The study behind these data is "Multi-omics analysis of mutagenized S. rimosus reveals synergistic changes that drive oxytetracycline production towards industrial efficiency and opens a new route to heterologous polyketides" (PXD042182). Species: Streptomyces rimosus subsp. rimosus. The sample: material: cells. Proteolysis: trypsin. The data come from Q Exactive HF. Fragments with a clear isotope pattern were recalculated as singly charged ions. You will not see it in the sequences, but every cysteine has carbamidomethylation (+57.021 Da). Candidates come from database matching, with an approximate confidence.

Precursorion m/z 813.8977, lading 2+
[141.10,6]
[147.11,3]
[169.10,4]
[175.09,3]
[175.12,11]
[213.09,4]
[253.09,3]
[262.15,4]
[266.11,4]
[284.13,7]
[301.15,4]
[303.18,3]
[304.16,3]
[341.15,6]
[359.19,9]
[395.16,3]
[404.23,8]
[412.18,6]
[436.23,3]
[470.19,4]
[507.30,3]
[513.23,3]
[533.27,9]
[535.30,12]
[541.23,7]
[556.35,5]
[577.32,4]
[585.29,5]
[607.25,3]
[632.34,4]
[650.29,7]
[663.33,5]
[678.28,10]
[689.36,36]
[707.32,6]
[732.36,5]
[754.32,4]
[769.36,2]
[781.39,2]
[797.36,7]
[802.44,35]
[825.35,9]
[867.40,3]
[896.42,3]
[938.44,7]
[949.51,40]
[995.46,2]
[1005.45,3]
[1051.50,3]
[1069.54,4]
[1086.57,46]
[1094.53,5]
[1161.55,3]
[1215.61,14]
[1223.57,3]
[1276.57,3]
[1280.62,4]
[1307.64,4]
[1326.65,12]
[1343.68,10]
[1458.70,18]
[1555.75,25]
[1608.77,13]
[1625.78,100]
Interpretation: APDQEHFLGVEQTR (high, 99%)
Modified residues: none; Calculated mass: 1625.7798 Da; Precursor error: +0.7 ppm; Matched intensity: 64%; Backbone bonds with an ion: 12 of 13; Order not fixed by the main ion series: Q12-T13
Peak labels: 1086.57 y9 | 949.51 y8 | 689.36 y6 | 802.44 y7 | 1555.75 y13 | 1458.70 y12 | 1215.61 y10 | 1326.65 y11-17 | 175.12 y1 | 1343.68 y11 | 678.28 b6 | 825.35 b7 | 533.27 y4 | 404.23 y3 | 797.36 a7 | 541.23 b5 | 284.13 b3 | 938.44 b8 | 650.29 a6 | 412.18 b4 | 141.10 a2 | 341.15 PDQ internal | 663.33 y11-18(2+) | 1094.53 b10 | 266.11 b3-18 | 213.09 PD internal | 169.10 b2 | 470.19 PDQE internal | 632.34 y5 | 1069.54 y9-17 | 754.32 PDQEHF internal | 1223.57 b11 | 607.25 PDQEH internal | 513.23 a5 | 995.46 b9